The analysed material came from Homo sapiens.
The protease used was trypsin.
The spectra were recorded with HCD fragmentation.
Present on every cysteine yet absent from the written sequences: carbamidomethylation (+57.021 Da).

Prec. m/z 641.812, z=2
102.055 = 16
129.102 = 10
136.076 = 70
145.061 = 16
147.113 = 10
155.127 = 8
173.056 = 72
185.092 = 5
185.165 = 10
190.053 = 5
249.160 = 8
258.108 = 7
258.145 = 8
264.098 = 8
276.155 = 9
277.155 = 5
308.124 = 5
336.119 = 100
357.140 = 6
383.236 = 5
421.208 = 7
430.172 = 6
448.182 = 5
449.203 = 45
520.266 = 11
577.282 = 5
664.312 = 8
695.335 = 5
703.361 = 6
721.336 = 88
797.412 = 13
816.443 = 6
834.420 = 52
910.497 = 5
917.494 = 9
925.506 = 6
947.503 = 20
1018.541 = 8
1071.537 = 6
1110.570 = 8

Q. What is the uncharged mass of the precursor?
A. Mass (neutral) 1281.609 Da, computed as (m/z − 1.00728) × 2.

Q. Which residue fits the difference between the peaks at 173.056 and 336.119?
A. The match is tyrosine (Y): gap 163.063, residue mass 163.063.

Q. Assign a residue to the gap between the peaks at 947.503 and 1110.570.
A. The gap amounts to 163.067; the matching residue is tyrosine (Y) at residue mass 163.063.

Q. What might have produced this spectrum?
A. [+43.0058]-EYLLGSTAEEK
Probability: 99%

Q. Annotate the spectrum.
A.
336.119 → b2
721.336 → y7
173.056 → b1
136.076 → imm. Y
834.420 → y8
449.203 → b3
947.503 → y9
145.061 → a1
102.055 → imm. E
129.102 → y1-H2O
147.113 → y1
276.155 → y2
1110.570 → y10
249.160 → internal YL-CO
664.312 → y6
258.145 → y2-H2O
421.208 → a3
308.124 → a2
277.155 → internal YL
577.282 → y5

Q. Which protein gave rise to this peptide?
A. Eukaryotic translation elongation factor 1 epsilon-1 (EEF1E1, O43324), residues 58 to 68.

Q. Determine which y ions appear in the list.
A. y1, y2, y5, y6, y7, y8, y9 and y10.